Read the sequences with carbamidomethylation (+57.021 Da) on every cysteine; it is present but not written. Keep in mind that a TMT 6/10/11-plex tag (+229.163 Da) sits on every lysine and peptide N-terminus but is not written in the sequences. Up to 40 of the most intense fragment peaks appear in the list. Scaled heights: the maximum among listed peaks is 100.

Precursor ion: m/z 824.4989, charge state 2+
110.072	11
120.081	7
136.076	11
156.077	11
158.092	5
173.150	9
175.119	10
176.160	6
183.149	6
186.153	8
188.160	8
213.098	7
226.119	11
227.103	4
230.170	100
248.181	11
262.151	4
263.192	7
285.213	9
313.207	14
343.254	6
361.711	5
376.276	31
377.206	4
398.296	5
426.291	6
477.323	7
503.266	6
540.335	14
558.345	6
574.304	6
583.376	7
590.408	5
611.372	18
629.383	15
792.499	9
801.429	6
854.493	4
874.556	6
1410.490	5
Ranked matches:
#1 M[Oxidation]LNAVGVQLTK, 90%
PTMs: oxidation on M1
Monoisotopic mass: 1646.9795 Da
Explained intensity: 46%
Bond coverage: 5 of 10
Precursor neutral mass: 1646.983 Da
Fragment ions: 230.170: cleaved tag, 376.276: y(1), 611.372: b(4)-CH4SO, 540.335: b(3)-CH4SO, 792.499: p-CH4SO^2, 477.323: y(2), 874.556: y(6), 426.291: b(2)-CH4SO, 590.408: y(3), 377.206: b(1)

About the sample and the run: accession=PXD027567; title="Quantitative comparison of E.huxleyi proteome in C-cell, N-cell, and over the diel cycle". This one is from Emiliania huxleyi. Digest: trypsin. The instrument in this experiment was Q Exactive HF; ions were fragmented by HCD.